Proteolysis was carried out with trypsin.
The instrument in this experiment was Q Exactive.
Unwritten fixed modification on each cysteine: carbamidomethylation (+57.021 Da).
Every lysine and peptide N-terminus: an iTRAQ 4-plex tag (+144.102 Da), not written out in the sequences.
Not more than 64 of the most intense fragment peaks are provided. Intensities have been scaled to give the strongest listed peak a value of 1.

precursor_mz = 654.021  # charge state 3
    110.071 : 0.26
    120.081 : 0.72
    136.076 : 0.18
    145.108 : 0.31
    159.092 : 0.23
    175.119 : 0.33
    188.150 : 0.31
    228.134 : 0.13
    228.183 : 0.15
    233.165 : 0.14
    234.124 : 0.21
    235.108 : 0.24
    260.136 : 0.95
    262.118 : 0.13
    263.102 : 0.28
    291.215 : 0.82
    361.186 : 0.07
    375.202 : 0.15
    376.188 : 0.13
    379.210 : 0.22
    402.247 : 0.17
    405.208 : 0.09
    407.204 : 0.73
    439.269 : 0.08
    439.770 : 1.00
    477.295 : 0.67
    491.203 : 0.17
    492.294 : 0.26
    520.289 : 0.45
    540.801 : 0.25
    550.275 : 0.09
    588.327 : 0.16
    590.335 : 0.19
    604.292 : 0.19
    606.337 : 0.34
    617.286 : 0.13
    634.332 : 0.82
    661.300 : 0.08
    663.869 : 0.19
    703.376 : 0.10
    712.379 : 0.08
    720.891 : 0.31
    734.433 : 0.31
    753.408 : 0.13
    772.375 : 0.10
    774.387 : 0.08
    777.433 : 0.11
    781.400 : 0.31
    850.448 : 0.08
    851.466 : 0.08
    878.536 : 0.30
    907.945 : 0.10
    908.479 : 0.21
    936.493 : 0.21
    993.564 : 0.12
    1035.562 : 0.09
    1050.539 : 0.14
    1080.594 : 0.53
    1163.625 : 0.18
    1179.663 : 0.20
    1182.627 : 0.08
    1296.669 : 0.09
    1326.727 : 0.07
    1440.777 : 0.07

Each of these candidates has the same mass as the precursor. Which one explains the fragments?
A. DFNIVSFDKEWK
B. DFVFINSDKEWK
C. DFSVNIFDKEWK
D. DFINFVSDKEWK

D fits best. Ion types: b and y; matched: 12 for A, 11 for B, 9 for C and 20 for D.

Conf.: high, 99%
Fragment matches: 120.081 = immonium F, 145.108 = whole tag, 159.092 = immonium W, 228.134 = int. IN, 234.124 = int. NF-CO, 260.136 = b1, 262.118 = int. NF, 291.215 = y1, 361.186 = int. NFV, 375.202 = int. FIN, 379.210 = a2, 402.247 = int. KE, 407.204 = b2, 439.770 = y4 2+, 477.295 = y2, 492.294 = a3, 520.289 = b3, 540.801 = y6 2+, 588.327 = y3-H2O, 590.335 = y7 2+, 606.337 = y3, 634.332 = b4, 663.869 = y8 2+, 712.379 = y9-NH3 2+, 720.891 = y9 2+, 753.408 = a5, 777.433 = y10 2+, 781.400 = b5, 878.536 = y4, 993.564 = y5, 1080.594 = y6, 1179.663 = y7, 1326.727 = y8, 1440.777 = y9